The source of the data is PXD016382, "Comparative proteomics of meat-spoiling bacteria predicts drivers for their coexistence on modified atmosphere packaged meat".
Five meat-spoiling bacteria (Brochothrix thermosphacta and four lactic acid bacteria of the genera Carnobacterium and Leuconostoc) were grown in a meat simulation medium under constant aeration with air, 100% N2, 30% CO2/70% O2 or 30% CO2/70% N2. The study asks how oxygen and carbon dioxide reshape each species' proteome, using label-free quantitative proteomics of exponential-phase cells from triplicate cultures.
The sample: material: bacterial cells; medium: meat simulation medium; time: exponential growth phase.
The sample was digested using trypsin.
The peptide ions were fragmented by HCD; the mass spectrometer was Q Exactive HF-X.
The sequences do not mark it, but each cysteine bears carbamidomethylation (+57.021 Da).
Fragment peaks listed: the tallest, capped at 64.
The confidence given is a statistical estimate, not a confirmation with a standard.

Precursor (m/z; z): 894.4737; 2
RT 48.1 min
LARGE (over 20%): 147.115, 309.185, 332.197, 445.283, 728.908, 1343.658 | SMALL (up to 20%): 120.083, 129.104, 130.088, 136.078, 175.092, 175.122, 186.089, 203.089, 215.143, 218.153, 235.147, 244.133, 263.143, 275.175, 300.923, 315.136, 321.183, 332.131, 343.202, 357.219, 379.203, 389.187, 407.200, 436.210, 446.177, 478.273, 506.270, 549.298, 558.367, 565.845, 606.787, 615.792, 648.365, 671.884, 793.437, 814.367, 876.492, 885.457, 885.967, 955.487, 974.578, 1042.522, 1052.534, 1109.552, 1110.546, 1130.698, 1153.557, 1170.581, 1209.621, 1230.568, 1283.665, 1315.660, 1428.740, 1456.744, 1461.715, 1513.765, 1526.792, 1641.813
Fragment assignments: y1 +K at 147.115, y2 +A at 218.153, y3 +G at 275.175, y4 +G at 332.197, y5 +I at 445.283, y6 +I at 558.367, y10 at 974.578, y11^2+ +R at 565.845, y13^2+ +PD at 671.884, y14^2+ +N at 728.908, y15^2+ +E at 793.437, b2 +AM at 203.089, b3 +E at 332.131, b4 +N at 446.177, b7 +PDR at 814.367, b11 at 1230.568, b11^2+ at 615.792, b12 +I at 1343.658, b13 +I at 1456.744, b14 +G at 1513.765, b16 +GA at 1641.813, y1-H2O at 129.104, y1-NH3 at 130.088, y8-NH3^2+ at 357.219, b11-H2O^2+ at 606.787, a2 at 175.092, a12 at 1315.660, a13 at 1428.740, precursor-H2O^2+ at 885.457, int GGA at 186.089, immonium F at 120.083
Likeliest peptide: AMENPDRPFTAIIGGAK, 0.99
Modifications: none | Monoisotopic mass: 1786.9036 Da | Explained intensity: 49% | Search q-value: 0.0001 | Taxon: Brochothrix thermosphacta | Precursor neutral mass: 1786.933 Da